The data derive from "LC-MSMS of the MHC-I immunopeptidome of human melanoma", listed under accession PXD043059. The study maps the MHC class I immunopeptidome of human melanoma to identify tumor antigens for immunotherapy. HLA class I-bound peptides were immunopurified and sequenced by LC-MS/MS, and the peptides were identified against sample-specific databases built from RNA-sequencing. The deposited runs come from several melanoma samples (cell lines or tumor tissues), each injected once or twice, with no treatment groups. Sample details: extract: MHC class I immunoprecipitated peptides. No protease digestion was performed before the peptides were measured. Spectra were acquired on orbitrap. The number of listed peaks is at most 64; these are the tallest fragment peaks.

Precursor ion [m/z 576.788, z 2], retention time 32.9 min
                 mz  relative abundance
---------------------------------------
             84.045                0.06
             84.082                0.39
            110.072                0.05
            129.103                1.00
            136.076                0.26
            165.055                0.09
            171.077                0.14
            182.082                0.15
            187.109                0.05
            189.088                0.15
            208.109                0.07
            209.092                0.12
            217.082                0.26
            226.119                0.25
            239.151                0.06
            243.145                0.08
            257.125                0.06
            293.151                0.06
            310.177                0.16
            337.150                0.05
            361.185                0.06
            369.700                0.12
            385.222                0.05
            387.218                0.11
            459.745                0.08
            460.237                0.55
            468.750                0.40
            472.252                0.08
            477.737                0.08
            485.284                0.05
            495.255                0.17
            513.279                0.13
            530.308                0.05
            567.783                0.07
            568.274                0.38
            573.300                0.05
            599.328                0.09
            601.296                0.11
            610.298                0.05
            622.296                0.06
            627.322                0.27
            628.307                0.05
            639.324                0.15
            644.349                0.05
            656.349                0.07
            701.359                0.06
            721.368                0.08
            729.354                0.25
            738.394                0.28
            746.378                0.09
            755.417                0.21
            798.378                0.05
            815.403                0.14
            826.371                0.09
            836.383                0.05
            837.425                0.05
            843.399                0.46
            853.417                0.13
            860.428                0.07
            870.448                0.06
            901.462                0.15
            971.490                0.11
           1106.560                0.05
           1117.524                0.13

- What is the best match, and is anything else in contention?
  TDVREQNKY (secure, 99%)

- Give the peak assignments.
  182.082,y1
310.177,y2
837.425,y6
468.750,y7^2
217.082,b2
472.252,b4
601.296,b5
729.354,b6
843.399,b7
971.490,b8
293.151,y2-NH3
459.745,y7-H2O^2
460.237,y7-NH3^2
826.371,b7-NH3
477.737,b8-NH3^2
189.088,a2
573.300,a5
701.359,a6
815.403,a7
567.783,prec-H2O^2
568.274,prec-NH3^2
385.222,internal-VRE
513.279,internal-VREQ
84.045,immonium E-H2O
84.082,immonium K-NH3
136.076,immonium Y

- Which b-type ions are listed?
  b2, b4, b5, b6, b7 and b8.

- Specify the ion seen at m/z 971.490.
  It is b8 at m/z 971.490: the first 8 residues (TDVREQNK), charge 1+.

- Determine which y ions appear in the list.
  y1, y2, y6 and y7.

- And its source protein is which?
  ATPase family AAA domain-containing protein 5 (ATAD5, Q96QE3), residues 1664 to 1672.